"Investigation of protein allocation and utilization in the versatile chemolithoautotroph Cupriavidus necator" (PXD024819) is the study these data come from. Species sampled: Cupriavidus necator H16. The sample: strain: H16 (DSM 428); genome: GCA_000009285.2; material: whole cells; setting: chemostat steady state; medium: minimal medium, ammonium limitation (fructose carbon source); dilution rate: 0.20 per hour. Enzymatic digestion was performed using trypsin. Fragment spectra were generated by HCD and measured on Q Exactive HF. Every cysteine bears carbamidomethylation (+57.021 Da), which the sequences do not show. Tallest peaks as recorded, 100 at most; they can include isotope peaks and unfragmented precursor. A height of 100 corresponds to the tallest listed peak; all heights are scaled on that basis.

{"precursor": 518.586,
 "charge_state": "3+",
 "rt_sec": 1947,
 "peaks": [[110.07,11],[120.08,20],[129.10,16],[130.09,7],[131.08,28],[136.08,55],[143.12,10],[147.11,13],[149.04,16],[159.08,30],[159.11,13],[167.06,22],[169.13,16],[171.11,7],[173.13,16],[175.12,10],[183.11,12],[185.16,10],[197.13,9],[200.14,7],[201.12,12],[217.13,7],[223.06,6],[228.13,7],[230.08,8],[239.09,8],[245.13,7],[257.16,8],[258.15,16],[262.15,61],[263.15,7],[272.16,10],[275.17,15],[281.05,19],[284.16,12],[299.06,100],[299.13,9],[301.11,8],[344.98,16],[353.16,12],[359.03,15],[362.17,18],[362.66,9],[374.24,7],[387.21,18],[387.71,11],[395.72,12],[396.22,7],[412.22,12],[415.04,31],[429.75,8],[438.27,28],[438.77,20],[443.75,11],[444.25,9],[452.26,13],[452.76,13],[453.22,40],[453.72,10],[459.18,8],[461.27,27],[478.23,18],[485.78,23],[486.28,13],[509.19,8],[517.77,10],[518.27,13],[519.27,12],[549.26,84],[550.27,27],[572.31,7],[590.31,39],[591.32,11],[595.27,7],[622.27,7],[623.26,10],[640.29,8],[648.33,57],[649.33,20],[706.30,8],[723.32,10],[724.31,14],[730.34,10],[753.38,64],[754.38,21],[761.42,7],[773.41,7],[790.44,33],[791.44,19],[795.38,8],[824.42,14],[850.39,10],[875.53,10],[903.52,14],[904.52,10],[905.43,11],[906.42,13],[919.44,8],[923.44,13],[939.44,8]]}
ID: SAISAANN(+0.98)AYESVQK
Conf.: 90%
Also possible: SAISAAN(+0.98)NAYESVQK (prob. 10%)
The site of the modification is ambiguous.
Molecular formula: C65H104N18O26
Backbone bonds with an ion: 10 of 14
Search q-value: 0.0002
Organism: Cupriavidus necator
Ion assignments (top candidate):
147.11	y1
275.17	y2
374.24	y3
461.27	y4
590.31	y5
753.38	y6
824.42	y7
939.44	y8
159.08	b2
272.16	b3
730.34	b8
129.10	y1-H2O
130.09	y1-NH3
257.16	y2-H2O
258.15	y2-NH3
412.22	b5-H2O
131.08	a2
301.11	int(ANN(+0.98))
136.08	Imm-Y
591.32	y5 13C
754.38	y6 13C